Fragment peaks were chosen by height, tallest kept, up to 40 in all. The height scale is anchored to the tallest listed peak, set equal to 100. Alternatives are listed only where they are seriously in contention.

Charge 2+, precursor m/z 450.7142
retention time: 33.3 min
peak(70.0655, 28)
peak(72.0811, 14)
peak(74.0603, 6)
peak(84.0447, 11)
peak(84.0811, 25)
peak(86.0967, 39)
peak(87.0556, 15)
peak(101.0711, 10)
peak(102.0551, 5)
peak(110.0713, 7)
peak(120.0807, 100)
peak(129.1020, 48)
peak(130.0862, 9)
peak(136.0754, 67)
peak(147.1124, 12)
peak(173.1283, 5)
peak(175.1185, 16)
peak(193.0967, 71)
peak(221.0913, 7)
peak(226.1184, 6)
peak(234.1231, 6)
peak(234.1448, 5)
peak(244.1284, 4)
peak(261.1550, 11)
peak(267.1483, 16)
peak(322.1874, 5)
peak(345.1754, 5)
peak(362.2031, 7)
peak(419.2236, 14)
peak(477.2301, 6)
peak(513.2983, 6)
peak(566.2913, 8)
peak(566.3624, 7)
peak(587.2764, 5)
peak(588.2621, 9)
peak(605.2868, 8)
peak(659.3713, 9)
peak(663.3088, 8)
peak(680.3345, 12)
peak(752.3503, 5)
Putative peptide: GYNFGTNK
Conf.: near certain
Modifications: none | Calculated monoisotopic mass: 899.4137 Da | Error: +0.1 ppm | Intensity explained: 66% | Cleavages seen: 6 of 7 | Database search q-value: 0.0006 | Organism: Mytilus edulis | Neutral mass: 899.414 Da | Residues the ladder does not order: G1-Y2
Matched peaks:
- immonium T, 74.0603
- immonium K-NH3, 84.0811
- immonium N, 87.0556
- immonium F, 120.0807
- y1-H2O, 129.1020
- y1-NH3, 130.0862
- immonium Y, 136.0754
- y1, 147.1124
- a2, 193.0967
- b2, 221.0913
- y2-NH3, 244.1284
- y2, 261.1550
- y3-NH3, 345.1754
- y3, 362.2031
- y4, 419.2236
- y5, 566.2913
- y6-NH3, 663.3088
- y6, 680.3345

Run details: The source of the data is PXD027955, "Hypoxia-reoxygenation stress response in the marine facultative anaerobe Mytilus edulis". Sample organism: Mytilus edulis. Conditions of this sample: material: digestive gland mitochondria; extract: phosphoprotein enrichment; treatment: hypoxia-reoxygenation (10 min anoxia, 15 min reoxygenation). Digestion protease: trypsin. The mass spectrometer was Q Exactive.